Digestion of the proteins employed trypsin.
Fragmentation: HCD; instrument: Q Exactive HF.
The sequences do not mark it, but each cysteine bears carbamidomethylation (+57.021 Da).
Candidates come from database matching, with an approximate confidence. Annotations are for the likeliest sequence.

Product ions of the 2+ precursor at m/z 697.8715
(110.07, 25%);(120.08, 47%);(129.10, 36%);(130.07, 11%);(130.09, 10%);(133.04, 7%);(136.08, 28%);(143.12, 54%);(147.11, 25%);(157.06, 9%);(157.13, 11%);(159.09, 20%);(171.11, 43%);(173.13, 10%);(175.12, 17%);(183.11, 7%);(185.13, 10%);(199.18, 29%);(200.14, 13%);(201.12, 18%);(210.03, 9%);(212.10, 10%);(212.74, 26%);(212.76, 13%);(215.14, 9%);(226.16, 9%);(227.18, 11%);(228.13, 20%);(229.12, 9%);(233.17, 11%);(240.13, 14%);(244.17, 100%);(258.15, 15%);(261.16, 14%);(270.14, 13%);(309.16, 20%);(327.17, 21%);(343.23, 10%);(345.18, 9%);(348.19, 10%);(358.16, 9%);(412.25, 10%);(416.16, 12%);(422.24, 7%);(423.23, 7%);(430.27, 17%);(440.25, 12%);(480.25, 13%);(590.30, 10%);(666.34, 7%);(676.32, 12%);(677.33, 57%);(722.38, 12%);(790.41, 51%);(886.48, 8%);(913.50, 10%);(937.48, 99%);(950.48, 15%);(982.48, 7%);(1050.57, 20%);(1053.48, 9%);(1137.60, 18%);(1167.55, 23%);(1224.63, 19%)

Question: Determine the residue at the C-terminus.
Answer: K, lysine.

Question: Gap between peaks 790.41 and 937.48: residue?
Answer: Gap of 147.07 observed, consistent with residue mass 147.07 for phenylalanine (F).

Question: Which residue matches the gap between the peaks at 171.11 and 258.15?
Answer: The separation is 87.04, consistent with serine (S) at residue mass 87.03.

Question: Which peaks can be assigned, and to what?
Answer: immonium F = 120.08 | y1-H2O = 129.10 | y1-NH3 = 130.09 | immonium C(cam) = 133.04 | a2 = 143.12 | y1 = 147.11 | b2 = 171.11 | internal-LS-CO = 173.13 | internal-LS-H2O = 183.11 | internal-LS = 201.12 | y2-H2O = 226.16 | internal-LF-CO = 233.17 | b3-H2O = 240.13 | y2 = 244.17 | b3 = 258.15 | internal-LF = 261.16 | b4-H2O = 327.17 | y3 = 343.23 | b4 = 345.18 | internal-SLF = 348.19 | y4-H2O = 412.25 | y4 = 430.27 | b5-H2O = 440.25 | y5 = 590.30 | y6 = 677.33 | y7 = 790.41 | y8 = 937.48 | y9 = 1050.57 | y10 = 1137.60 | y11 = 1224.63

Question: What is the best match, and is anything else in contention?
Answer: GLSSLFLSCSVPK
Chance of being right: 0.99

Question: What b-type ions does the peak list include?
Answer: b2, b3 and b4.

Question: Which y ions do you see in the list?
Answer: y1, y2, y3, y4, y5, y6, y7, y8, y9, y10 and y11.

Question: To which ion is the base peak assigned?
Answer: m/z 244.17 is y2: the last 2 residues (PK), charge 1+.

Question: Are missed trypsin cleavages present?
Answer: No missed cleavages.